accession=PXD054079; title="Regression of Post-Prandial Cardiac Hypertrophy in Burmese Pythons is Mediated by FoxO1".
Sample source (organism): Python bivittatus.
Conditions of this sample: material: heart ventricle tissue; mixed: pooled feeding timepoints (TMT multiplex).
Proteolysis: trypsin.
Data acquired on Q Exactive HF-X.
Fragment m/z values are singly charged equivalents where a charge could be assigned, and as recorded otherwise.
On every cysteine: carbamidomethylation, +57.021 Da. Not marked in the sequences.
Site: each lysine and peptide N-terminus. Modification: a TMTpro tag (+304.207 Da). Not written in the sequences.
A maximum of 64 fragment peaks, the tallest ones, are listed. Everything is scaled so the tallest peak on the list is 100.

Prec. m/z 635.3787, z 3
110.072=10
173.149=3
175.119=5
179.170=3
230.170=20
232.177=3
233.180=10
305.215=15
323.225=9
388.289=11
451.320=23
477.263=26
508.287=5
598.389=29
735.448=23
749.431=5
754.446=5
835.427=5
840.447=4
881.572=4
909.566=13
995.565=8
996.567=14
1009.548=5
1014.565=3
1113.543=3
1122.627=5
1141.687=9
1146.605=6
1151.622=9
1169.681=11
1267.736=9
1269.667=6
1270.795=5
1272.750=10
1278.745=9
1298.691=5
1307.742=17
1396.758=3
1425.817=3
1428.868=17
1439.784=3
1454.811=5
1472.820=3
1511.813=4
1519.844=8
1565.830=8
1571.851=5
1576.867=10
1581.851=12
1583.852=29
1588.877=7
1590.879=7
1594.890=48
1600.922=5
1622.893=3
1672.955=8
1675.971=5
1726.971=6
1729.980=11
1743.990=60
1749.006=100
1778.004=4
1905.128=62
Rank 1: GDKPYHFK
Chance of being right: 0.99
Modifications: only the fixed ones; Molecular formula: C71[13C]21H141N15[15N]6O21; Error: +0.3 ppm; Explained intensity: 21%; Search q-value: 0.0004; Protein match: Nucleophosmin (NPM1, A0A9F2WFV9); Protein's organism: Python bivittatus; Precursor neutral mass: 1903.114 Da
Fragment assignments:
451.320 → y1
598.389 → y2
735.448 → y3
995.565 → y5
477.263 → b2
909.566 → b3
1169.681 → b5
881.572 → a3
1141.687 → a5
110.072 → imm(H)
305.215 → whole tag